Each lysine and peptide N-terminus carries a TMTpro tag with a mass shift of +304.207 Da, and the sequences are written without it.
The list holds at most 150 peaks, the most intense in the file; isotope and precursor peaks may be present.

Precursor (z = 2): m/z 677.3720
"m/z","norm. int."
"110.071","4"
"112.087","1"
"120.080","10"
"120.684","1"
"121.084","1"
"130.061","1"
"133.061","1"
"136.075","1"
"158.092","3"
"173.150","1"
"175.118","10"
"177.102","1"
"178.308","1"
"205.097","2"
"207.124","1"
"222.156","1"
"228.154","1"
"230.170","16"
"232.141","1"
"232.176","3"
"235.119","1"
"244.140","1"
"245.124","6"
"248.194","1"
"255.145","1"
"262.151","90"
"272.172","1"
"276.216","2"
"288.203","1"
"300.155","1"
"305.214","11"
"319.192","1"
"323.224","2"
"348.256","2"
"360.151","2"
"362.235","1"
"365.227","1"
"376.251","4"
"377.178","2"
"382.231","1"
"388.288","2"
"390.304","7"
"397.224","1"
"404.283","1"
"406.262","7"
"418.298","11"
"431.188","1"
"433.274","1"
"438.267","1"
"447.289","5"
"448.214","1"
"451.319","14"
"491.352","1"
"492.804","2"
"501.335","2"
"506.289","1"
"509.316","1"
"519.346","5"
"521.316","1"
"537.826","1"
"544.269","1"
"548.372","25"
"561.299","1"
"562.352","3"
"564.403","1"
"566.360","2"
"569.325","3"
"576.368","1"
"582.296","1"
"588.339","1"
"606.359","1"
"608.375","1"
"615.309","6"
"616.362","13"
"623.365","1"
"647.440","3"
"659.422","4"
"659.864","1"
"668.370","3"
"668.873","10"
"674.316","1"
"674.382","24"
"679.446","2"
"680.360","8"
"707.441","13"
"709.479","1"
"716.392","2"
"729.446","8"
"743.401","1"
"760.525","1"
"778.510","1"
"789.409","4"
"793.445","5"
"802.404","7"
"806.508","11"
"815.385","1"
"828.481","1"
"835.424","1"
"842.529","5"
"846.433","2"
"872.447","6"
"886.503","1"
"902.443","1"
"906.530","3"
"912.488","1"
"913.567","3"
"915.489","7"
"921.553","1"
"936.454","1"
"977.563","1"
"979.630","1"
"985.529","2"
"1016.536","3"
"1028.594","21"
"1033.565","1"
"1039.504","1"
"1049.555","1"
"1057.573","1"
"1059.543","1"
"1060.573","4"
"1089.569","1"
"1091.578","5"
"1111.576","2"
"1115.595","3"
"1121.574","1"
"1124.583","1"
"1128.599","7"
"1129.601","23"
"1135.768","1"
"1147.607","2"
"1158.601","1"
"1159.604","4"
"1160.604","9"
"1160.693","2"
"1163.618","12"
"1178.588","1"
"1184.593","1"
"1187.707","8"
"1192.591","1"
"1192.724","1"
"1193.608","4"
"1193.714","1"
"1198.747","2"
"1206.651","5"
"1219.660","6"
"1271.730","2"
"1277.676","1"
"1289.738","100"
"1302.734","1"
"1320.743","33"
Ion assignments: 175.118 = y1 +R; 262.151 = y2 +S; 377.178 = y3 +D; 448.214 = y4 +A; 561.299 = y5 +L; 674.382 = y6 +L; 789.409 = y7 +D; 418.298 = b1 +L; 680.360 = b3 +M[+15.9949]D; 793.445 = b4 +L; 906.530 = b5 +L; 977.563 = b6 +A; 158.092 = y1-NH3; 244.140 = y2-H2O; 245.124 = y2-NH3; 360.151 = y3-NH3; 431.188 = y4-NH3; 544.269 = y5-NH3; 872.447 = y8-CH4SO; 501.335 = b2-CH4SO; 616.362 = b3-CH4SO; 729.446 = b4-CH4SO; 842.529 = b5-CH4SO; 913.567 = b6-CH4SO; 1028.594 = b7-CH4SO; 390.304 = a1; 668.370 = precursor-H2O²⁺; 300.155 = int. LAD; 112.087 = Imm-R-NH3; 305.214 = cleaved tag
Top hit: LM[+15.9949]DLLADSR
Certainty: 0.99
Not ruled out: -
Modifications: oxidation on M2
Calculated mass: 1352.7294 Da
Explained intensity: 34%
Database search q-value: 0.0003
Protein match: General vesicular transport factor p115 (Uso1, Q9Z1Z0)
Residues: 171-179
Protein's organism: Mus musculus
Neutral mass: 1352.729 Da

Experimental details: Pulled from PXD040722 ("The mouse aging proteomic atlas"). Organism: Mus musculus. Sample details: strain: C57BL/6J; genotype: wild type; mixed in run: ages 6, 15, 24 and 30 months. The protease here was trypsin. The spectra were recorded on Orbitrap Fusion Lumos.